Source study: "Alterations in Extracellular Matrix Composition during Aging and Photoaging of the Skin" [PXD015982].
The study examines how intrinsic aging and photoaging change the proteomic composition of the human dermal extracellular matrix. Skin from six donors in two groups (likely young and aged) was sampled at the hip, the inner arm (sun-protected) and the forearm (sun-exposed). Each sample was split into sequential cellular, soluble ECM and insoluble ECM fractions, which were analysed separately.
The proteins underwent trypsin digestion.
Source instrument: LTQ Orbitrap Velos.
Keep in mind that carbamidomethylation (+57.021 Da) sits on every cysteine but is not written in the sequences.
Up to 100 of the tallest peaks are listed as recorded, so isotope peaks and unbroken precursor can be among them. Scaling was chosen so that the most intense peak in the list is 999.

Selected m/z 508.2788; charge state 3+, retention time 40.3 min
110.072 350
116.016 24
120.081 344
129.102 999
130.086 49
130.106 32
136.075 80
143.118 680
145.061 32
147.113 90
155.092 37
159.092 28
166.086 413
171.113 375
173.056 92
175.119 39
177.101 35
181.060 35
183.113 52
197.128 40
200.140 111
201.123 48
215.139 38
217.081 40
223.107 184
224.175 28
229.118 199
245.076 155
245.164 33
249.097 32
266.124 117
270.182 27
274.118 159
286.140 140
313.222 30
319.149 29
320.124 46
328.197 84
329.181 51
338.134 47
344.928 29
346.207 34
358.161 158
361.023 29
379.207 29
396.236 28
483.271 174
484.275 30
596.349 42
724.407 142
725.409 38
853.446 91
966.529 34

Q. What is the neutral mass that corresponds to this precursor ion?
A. 1521.815 Da [(m/z − 1.00728) × 3].

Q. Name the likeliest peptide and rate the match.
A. AKLDELEGALHQAK
Match probability: 99%

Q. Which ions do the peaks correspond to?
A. 129.10 is y1-H2O, 110.07 is imm H, 483.27 is y4, 358.16 is internal-LDE, 724.41 is y7, 200.14 is b2, 853.45 is y8, 147.11 is y1, 328.20 is y3-H2O, 183.11 is b2-NH3, 329.18 is y3-NH3, 130.09 is y1-NH3, 201.12 is y2-NH3, 596.35 is y5, 725.41 is y7 isotope, 966.53 is y9, 346.21 is y3, 130.11 is y1-H2O isotope, 313.22 is b3, 484.28 is y4 isotope, 379.21 is internal-LHQ

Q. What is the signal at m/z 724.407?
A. The identity of the m/z 724.407 peak is y7: the last 7 residues (GALHQAK), charge 1+.

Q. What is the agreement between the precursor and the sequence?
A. The m/z should be 508.2790 in theory, so the error is -0.4 ppm.

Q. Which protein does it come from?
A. Keratin, type II cytoskeletal 74 (KRT74, Q7RTS7), residues 402 to 415; number of other genes with the same peptide: 2.